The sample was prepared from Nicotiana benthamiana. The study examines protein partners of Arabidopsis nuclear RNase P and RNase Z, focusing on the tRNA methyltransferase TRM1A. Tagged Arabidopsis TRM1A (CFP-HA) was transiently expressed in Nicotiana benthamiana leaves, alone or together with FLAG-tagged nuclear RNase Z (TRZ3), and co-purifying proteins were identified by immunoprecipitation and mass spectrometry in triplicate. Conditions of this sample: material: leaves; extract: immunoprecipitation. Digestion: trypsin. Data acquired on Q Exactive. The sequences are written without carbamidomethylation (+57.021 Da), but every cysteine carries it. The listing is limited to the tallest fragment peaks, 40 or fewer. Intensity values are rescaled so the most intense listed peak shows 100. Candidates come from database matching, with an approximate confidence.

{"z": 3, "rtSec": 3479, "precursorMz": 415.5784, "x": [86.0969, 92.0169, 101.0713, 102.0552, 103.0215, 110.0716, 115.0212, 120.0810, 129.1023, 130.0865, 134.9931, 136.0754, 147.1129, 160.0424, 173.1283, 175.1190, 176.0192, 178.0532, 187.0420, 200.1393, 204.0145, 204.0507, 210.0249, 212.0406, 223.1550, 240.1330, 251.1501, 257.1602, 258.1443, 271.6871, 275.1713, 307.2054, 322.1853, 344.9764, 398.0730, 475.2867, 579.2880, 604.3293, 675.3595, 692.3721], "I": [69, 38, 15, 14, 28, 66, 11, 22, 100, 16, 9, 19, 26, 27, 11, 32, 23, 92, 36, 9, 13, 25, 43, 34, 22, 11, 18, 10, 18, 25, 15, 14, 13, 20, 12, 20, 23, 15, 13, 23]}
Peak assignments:
mz,ion
86.0969,Imm-L/I
101.0713,Imm-Q
102.0552,Imm-E
129.1023,y1-18
130.0865,y1-17
147.1129,y1
200.1393,b2
257.1602,y2-18
258.1443,y2-17
275.1713,y2
475.2867,y4
604.3293,y5
Proposed peptide: AKKELAESIQK
Confidence in the match: 99%
Could also be: -
Precursor mass error: -0.2 ppm | Share of listed intensity explained: 31% | Bond coverage: 5 of 10 | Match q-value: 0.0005 | Order not shown by the fragments: A1-K2, K3-A6, S8-I9